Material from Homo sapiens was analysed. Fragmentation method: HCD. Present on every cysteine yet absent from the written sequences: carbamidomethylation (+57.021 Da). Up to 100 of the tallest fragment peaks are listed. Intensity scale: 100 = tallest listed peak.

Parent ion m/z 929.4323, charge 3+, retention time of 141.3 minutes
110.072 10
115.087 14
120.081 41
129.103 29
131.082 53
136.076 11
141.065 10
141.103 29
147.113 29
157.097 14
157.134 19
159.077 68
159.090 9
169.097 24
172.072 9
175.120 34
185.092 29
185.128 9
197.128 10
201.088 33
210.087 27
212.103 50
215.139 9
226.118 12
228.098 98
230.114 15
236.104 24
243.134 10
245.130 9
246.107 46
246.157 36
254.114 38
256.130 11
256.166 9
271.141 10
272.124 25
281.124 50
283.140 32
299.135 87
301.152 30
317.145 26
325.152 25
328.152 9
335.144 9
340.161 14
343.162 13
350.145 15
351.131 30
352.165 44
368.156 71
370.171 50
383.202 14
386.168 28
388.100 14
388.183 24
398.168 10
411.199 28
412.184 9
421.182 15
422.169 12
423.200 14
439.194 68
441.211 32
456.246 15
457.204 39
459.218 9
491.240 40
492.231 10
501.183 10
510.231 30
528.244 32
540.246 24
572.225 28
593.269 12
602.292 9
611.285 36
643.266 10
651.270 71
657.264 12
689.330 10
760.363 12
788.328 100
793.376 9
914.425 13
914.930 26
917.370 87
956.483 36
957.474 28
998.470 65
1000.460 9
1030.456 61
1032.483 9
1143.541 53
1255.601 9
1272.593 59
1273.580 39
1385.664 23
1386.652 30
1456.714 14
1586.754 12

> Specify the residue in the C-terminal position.
Arginine (R).

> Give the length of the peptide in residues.
Residue count: 29.

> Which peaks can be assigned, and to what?
  175.12 y1 +R
  335.14 y2 +C
  491.24 y4 +GV
  651.27 y5 +C
  788.33 y6 +H
  917.37 y7 +E
  1030.46 y8 +L
  1143.54 y9 +L
  1272.59 y10 +E
  1385.66 y11 +L
  1456.71 y12 +A
  793.38 y13(2+) +E
  914.43 y17(2+)
  998.47 y19(2+) +PA
  159.08 b2 +SA
  246.11 b3 +S
  317.15 b4 +A
  141.07 b2-H2O
  228.10 b3-H2O
  299.14 b4-H2O
  386.17 b5-H2O
  457.20 b6-H2O
  528.24 b7-H2O
  131.08 a2
  129.10 int GV-CO
  141.10 int PA-CO
  157.10 int GV
  157.13 int AL-CO
  169.10 int PA
  172.07 int GGG
  185.09 int SP
  185.13 int AL
  201.09 int AE
  212.10 int ASA-H2O
  215.14 int LE-CO
  226.12 int PAG
  230.11 int ASA
  243.13 int LE
  254.11 int SSP-H2O
  256.13 int SPA
  272.12 int SSP
  283.14 int PAGG
  301.15 int ASAA
  340.16 int PAGGG
  343.16 int ASSP
  411.20 int PAGGGA
  110.07 imm H
  914.93 y17(2+) 13C

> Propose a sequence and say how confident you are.
1. SASASAAASSPAGGGAEALELLEHCGVCR (99%)